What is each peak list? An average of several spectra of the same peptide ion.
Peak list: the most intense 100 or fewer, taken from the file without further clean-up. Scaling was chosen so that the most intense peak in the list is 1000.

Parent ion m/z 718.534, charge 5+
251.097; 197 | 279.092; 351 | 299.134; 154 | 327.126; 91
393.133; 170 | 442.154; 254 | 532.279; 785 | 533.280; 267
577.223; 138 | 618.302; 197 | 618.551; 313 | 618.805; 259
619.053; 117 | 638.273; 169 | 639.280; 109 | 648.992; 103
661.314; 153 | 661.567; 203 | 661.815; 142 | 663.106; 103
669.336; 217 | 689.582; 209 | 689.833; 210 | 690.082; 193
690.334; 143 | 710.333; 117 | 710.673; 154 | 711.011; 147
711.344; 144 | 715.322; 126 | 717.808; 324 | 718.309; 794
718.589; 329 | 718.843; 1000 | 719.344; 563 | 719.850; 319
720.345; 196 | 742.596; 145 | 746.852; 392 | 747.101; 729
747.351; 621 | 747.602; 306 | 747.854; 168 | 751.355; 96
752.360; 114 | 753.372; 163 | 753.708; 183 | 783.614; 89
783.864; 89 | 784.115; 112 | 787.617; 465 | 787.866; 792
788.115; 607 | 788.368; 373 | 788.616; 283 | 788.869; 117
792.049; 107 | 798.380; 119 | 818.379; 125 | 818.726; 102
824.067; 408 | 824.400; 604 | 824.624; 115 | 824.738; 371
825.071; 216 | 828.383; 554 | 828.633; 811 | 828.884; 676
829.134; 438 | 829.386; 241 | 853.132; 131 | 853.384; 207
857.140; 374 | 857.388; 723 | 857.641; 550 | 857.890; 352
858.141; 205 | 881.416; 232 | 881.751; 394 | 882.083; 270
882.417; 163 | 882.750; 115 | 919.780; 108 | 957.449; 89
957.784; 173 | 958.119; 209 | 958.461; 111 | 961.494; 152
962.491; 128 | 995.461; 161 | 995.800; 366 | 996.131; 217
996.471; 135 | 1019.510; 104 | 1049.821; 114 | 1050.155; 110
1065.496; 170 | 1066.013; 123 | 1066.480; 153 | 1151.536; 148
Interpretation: YDYYNDLGDPDKGEEHARPILGGSQEHPYPR (confidence 0.90)
Calculated monoisotopic mass: 3587.6342 Da; Order not shown by the fragments: Y1-D2, D6-L7, G8-D9, P10-D11, G13-Q25, P28-R31
Fragment matches: {"251.097": "a2", "279.092": "b2", "393.133": "internal YND", "442.154": "b3", "532.279": "y4", "533.280": "y4+i", "669.336": "y5", "753.372": "y20^3", "753.708": "y20^3+i", "798.380": "y6", "824.067": "y22^3", "824.400": "y22^3+i", "824.738": "y22^3+2i", "825.071": "y22^3+3i", "881.416": "y24^3", "881.751": "y24^3+i", "882.083": "y24^3+2i", "882.417": "y24^3+3i", "957.449": "y26^3", "957.784": "y26^3+i", "958.119": "y26^3+2i", "958.461": "y26^3+3i", "995.461": "y27^3", "995.800": "y27^3+i", "996.131": "y27^3+2i", "996.471": "y27^3+3i", "1049.821": "y28^3", "1050.155": "y28^3+i", "1065.496": "y19^2", "1066.013": "y19^2+i"}

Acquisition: Sample origin: Zea mays. MS/MS fragmentation: CID.